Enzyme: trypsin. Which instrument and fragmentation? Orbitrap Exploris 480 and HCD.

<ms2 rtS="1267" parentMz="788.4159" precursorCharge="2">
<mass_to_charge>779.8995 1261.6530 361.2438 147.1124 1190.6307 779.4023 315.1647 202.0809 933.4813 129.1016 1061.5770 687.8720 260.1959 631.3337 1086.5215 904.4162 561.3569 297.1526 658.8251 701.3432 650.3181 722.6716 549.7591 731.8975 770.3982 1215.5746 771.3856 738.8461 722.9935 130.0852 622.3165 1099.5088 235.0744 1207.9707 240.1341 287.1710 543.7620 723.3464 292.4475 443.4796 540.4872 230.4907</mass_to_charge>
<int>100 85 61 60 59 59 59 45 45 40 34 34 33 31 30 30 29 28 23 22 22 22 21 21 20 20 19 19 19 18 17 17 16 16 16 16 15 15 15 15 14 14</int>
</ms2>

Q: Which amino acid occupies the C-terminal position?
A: K, lysine.

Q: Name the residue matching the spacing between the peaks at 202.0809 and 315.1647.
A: Gap of 113.0838 observed, consistent with residue mass 113.0841 for leucine or isoleucine (L/I).

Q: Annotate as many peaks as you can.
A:
mz,ion
779.8995,prec-NH3++
1261.6530,y11+
361.2438,y3+
147.1124,y1+
1190.6307,y10+
779.4023,prec-H2O++
315.1647,b3+
202.0809,b2+
933.4813,y8+
129.1016,y1-H2O+
1061.5770,y9+
687.8720,y12++
260.1959,y2+
631.3337,y11++
561.3569,y5+
297.1526,b3-H2O+
658.8251,b12++
549.7591,b10-H2O++
1215.5746,b11+
130.0852,y1-NH3+
622.3165,y11-H2O++
287.1710,a3+

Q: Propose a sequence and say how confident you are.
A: NSLAEKENETVTLK (0.99)

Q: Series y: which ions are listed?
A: y1, y2, y3, y5, y8, y9, y10, y11 and y12.

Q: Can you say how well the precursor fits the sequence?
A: The calculated m/z is 788.4149, so the error is +1.3 ppm.

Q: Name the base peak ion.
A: The peak at m/z 779.8995 belongs to prec-NH3++, i.e. the whole peptide after loss of ammonia.